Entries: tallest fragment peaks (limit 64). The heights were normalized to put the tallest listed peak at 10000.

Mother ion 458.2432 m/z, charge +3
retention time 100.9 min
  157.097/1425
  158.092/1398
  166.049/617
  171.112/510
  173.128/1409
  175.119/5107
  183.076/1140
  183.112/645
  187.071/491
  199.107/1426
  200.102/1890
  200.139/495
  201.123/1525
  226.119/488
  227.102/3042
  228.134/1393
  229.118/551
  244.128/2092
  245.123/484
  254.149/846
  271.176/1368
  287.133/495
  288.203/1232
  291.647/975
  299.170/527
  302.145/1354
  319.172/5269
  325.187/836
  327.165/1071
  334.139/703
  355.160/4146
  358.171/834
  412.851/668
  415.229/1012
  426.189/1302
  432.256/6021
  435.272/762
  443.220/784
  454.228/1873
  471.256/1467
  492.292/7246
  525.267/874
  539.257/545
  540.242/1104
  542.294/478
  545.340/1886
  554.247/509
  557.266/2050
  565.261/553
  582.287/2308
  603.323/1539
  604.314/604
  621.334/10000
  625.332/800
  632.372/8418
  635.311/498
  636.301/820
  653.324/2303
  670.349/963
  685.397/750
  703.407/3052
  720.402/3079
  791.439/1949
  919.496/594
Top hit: VGAPEQAVEGFLR
ID confidence: 0.99
PTMs: none
Theoretical neutral mass: 1371.7147 Da
Mass error: -5.0 ppm
Intensity explained: 55%
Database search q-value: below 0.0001
Source protein: Glycine--tRNA ligase beta subunit (glyS, Q5LTQ5)
Taxon: Ruegeria pomeroyi
Precursor neutral mass: 1371.708 Da
Order taken from the database: V1-G2
Fragment annotation: 157.10 -> b_2, 158.09 -> y_1-NH3, 171.11 -> AV internal, 175.12 -> y_1, 187.07 -> EG internal, 199.11 -> PE-CO internal, 200.14 -> a_3, 201.12 -> VE-CO internal, 226.12 -> GAP internal, 227.10 -> PE internal, 228.13 -> b_3, 229.12 -> VE internal, 271.18 -> y_2-NH3, 288.20 -> y_2, 299.17 -> QAV internal, 325.19 -> b_4, 334.14 -> EGF internal, 355.16 -> PEQ internal, 435.27 -> y_3, 454.23 -> b_5, 492.29 -> y_4, 525.27 -> PEQAV internal, 565.26 -> b_6-NH3, 582.29 -> b_6, 603.32 -> y_5-H2O, 604.31 -> y_5-NH3, 621.33 -> y_5, 625.33 -> a_7, 635.31 -> b_7-H2O, 636.30 -> b_7-NH3, 653.32 -> b_7, 720.40 -> y_6, 791.44 -> y_7, 919.50 -> y_8
Likely interfering peptide: AQSGVNLASLIGSR, 3+, precursor 458.26. Ions: 200.10 -> b_2, 287.13 -> b_3, 319.17 -> y_3, 432.26 -> y_4, 545.34 -> y_5, 557.27 -> b_6, 632.37 -> y_6, 670.35 -> b_7, 703.41 -> y_7

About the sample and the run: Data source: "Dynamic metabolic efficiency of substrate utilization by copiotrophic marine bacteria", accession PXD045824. Species in the dataset: Alteromonas macleodii and Ruegeria pomeroyi DSS-3. Digestion of the proteins employed trypsin. Instrument = Orbitrap Fusion.